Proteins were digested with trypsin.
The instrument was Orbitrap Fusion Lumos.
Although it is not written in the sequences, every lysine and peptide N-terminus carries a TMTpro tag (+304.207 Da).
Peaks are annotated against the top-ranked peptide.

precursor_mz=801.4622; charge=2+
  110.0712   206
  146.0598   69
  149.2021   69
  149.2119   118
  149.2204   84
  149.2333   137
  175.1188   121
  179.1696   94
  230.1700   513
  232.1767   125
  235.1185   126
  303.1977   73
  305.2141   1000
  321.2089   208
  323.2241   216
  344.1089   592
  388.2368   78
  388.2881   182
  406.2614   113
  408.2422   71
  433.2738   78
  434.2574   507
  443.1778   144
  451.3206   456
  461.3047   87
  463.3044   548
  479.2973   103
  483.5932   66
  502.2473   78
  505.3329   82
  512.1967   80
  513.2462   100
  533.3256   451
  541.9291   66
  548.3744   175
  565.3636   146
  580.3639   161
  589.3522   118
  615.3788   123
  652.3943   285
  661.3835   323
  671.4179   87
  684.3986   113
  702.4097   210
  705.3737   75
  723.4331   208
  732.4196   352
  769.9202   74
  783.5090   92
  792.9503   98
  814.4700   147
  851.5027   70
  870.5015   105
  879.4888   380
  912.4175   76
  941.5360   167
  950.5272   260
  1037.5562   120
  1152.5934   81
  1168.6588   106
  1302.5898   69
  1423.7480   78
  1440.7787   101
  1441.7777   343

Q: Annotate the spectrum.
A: 451.3206 is y1 +K | 565.3636 is y2 +N | 652.3943 is y3 +S | 723.4331 is y4 +A | 870.5015 is y5 +F | 941.5360 is y6 +A | 1168.6588 is y8 +VQ | 434.2574 is b1 +E | 533.3256 is b2 +V | 661.3835 is b3 +Q | 732.4196 is b4 +A | 879.4888 is b5 +F | 950.5272 is b6 +A | 1037.5562 is b7 +S | 406.2614 is a1 | 505.3329 is a2 | 792.9503 is parent-NH3(2+) | 305.2141 is intact tag

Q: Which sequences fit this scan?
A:
1. EVQAFASNK (99%)

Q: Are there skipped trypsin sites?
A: Missed sites: 0.

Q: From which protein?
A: Rho GTPase-activating protein 5 (Arhgap5, P97393), residues 211 to 219.